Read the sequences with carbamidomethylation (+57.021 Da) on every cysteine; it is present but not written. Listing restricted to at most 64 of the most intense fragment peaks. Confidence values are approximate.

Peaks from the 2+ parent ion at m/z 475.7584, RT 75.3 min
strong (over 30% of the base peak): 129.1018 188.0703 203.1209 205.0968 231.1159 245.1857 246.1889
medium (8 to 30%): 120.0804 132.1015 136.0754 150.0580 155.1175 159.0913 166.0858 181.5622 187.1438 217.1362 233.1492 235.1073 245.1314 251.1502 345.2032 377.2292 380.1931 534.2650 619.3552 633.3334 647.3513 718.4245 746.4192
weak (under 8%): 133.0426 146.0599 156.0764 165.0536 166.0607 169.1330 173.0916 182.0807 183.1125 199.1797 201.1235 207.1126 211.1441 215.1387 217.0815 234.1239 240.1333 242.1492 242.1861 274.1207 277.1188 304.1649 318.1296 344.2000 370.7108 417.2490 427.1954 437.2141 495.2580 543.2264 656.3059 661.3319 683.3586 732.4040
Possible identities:
  IHEGPLVW 90%
Modifications: none
Calculated monoisotopic mass: 949.5022 Da
Explained intensity: 18%
Bonds covered: 6 of 7
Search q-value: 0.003
From protein: Rho guanine nucleotide exchange factor 12 (ARHGEF12, Q9NZN5)
Location: 1021-1028
Taxon: Homo sapiens
Precursor neutral mass: 949.502 Da
Order taken from the database: I1-H2
Explained peaks: [(205.0968, "y1"), (647.3513, "b6"), (746.4192, "b7"), (619.3552, "a6"), (251.1502, "b2"), (159.0913, "imm W"), (718.4245, "a7"), (380.1931, "b3"), (534.2650, "b5"), (437.2141, "b4"), (304.1649, "y2"), (417.2490, "y3")]

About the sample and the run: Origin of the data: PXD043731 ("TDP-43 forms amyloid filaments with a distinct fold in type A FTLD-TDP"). The sample was sourced from Homo sapiens. The proteins had been digested by chymotrypsin. Instrument: Orbitrap Eclipse (fragmentation by HCD).